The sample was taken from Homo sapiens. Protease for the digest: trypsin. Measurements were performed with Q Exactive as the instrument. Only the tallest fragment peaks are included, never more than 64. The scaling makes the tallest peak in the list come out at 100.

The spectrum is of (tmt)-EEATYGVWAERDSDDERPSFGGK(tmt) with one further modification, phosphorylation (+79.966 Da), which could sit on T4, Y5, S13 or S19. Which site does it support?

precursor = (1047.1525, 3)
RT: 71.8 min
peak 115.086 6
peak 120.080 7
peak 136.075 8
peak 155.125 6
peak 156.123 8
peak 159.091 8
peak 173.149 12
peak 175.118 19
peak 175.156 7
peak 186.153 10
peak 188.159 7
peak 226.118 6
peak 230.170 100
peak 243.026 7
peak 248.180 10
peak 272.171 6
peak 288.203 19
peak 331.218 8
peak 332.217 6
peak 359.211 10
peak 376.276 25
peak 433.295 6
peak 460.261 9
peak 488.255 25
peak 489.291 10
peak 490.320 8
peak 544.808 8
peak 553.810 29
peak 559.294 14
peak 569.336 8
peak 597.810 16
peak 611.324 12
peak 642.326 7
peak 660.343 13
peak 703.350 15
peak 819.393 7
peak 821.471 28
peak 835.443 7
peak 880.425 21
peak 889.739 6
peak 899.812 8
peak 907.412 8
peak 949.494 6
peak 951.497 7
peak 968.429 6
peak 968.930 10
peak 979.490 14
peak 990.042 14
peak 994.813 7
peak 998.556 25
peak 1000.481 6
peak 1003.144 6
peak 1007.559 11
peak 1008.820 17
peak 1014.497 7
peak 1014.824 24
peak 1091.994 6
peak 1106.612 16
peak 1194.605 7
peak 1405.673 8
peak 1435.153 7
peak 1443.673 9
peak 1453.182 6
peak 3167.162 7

Modification site S13, peptide (tmt)-EEATYGVWAERDS(ph)DDERPSFGGK(tmt). Placement on S13 fits y8(2+) at 553.810, y6 at 821.471 and y8 at 1106.612; placement on S19 does not. The assignment to S13 agrees with b6 at 880.425 and b7 at 979.490, while the assignment to Y5 does not. S13 fits b4 at 660.343, b6 at 880.425 and b7 at 979.490; the alternative, T4, fails to.

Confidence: almost certain
Fragment annotation: immonium F at 120.080 | immonium Y at 136.075 | immonium W at 159.091 | cleaved tag at 230.170 | a1 at 331.218 | b1 at 359.211 | y1 at 376.276 | y2 at 433.295 | a2 at 460.261 | b2 at 488.255 | y7(2+) at 489.291 | y3 at 490.320 | y8-18(2+) at 544.808 | y8(2+) at 553.810 | b3 at 559.294 | y9(2+) at 611.324 | b4-18 at 642.326 | b4 at 660.343 | y11-98(2+) at 703.350 | y6 at 821.471 | b6 at 880.425 | a7 at 951.497 | b15-98(2+) at 968.429 | b15-98(2+) iso1 at 968.930 | b7 at 979.490 | precursor-98(3+) at 1014.497 | precursor-98(3+) iso1 at 1014.824 | y8 at 1106.612 | y11-98 at 1405.673